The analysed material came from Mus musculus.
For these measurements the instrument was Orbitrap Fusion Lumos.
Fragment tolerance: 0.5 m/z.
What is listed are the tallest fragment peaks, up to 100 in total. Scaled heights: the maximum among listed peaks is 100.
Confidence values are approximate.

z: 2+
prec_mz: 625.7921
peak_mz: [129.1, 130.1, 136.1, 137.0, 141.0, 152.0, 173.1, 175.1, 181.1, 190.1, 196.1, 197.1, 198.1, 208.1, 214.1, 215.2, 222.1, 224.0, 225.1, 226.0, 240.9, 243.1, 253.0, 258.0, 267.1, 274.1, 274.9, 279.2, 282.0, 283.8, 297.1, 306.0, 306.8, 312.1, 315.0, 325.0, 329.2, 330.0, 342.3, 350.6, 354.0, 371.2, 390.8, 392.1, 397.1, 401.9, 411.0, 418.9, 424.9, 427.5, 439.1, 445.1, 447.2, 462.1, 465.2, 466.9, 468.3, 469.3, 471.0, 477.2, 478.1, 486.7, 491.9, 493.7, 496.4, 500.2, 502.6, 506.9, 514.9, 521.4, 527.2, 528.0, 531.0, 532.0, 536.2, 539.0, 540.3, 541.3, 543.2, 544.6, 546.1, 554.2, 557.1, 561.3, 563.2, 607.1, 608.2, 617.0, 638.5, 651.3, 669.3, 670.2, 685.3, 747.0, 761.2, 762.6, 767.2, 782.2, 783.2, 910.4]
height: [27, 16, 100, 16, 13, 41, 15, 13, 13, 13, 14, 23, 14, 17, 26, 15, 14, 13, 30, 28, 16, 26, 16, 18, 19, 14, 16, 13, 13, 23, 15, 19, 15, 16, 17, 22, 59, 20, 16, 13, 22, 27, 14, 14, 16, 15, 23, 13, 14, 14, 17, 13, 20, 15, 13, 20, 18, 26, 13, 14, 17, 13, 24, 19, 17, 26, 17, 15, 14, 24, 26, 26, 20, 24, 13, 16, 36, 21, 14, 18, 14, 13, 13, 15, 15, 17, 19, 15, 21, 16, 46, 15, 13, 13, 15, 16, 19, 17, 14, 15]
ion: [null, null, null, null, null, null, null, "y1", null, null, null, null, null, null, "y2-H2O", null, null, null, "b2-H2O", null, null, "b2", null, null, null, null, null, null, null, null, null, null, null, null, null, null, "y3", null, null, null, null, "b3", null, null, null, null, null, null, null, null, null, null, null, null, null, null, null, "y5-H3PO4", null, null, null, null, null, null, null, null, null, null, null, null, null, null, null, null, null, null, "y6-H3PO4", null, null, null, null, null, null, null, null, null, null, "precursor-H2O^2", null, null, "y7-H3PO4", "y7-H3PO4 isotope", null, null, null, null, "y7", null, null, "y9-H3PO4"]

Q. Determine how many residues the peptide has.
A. Residue count: 11.

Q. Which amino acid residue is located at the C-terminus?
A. Arginine (R)

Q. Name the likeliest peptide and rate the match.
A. IEQIEAGT[+79.9663]PGR - almost certain

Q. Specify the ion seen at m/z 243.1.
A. The peak at m/z 243.1 is assigned to b2, which represents the first 2 residues (IE), charge 1+.

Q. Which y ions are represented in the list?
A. y1, y3 and y7.

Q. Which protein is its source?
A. Thioredoxin reductase 1, cytoplasmic (Txnrd1, Q9JMH6), residues 370 to 380.

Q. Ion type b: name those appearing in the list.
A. b2 and b3.